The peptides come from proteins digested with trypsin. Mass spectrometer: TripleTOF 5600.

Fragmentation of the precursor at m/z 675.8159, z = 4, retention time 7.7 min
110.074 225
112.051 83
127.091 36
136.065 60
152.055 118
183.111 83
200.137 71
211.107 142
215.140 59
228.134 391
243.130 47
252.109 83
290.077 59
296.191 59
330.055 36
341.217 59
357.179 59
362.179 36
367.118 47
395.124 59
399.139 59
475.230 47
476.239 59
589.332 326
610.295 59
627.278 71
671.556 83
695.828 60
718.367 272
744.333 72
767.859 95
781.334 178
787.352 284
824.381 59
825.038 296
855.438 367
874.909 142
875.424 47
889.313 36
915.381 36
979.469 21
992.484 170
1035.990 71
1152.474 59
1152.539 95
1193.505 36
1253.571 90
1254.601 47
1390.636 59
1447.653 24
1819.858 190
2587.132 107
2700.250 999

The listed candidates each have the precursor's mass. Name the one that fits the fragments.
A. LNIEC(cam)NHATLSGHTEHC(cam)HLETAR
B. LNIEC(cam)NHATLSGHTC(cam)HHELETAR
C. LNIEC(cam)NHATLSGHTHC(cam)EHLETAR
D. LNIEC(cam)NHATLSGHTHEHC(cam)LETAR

Candidate B: LNIEC(cam)NHATLSGHTC(cam)HHELETAR.

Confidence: near certain, 99%
Marked peaks: [(476.24, "y4+"), (589.33, "y5+"), (718.37, "y6+"), (855.44, "y7+"), (992.48, "y8+"), (1152.54, "y9+"), (627.28, "y10++"), (1390.64, "y11+"), (695.83, "y11++"), (767.86, "y13++"), (824.38, "y14++"), (874.91, "y15++"), (1819.86, "y16+"), (1035.99, "y18++"), (787.35, "y20+++"), (825.04, "y21+++"), (2587.13, "y22+"), (228.13, "b2+"), (341.22, "b3+"), (744.33, "b6+"), (1253.57, "b11+"), (1447.65, "b13+"), (211.11, "b2-NH3+"), (200.14, "a2+"), (671.56, "parent-NH3++++"), (215.14, "internal-TL"), (252.11, "internal-NH"), (357.18, "internal-NIE"), (110.07, "H immonium")]